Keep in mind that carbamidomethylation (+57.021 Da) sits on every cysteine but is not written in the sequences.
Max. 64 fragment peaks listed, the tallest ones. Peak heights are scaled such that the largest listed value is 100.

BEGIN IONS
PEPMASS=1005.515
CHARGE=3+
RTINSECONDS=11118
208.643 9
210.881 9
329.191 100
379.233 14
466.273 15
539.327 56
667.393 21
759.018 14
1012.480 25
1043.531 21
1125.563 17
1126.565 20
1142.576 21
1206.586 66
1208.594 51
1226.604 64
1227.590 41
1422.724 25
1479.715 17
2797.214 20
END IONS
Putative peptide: LPPTNCISELTPVISSVYTQM[Oxidation]QPLPGR (good)
Modifications: oxidation on M21; Formula: C132H216N34O42S2; Calculated mass: 3013.5253 Da; Backbone bonds with an ion: 10 of 26; Protein match: Zinc finger protein Eos (IKZF4, Q9H2S9); Stretches of unproven order: L1-E9, P12-V13, S15-V17, T19-M21, P23-L24, P25-R27
Peak labels: 329.191 is y3 | 539.327 is y5 | 667.393 is y6 | 1043.531 is y9 | 1206.586 is y10 | 1479.715 is y13 | 1012.480 is b9 | 1125.563 is b10 | 1226.604 is b11 | 1422.724 is b13 | 1208.594 is b11-H2O | 1126.565 is b10+i

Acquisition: The sample was prepared from Homo sapiens. Enzyme used for proteolysis: trypsin. Tandem mass spectra were obtained by HCD.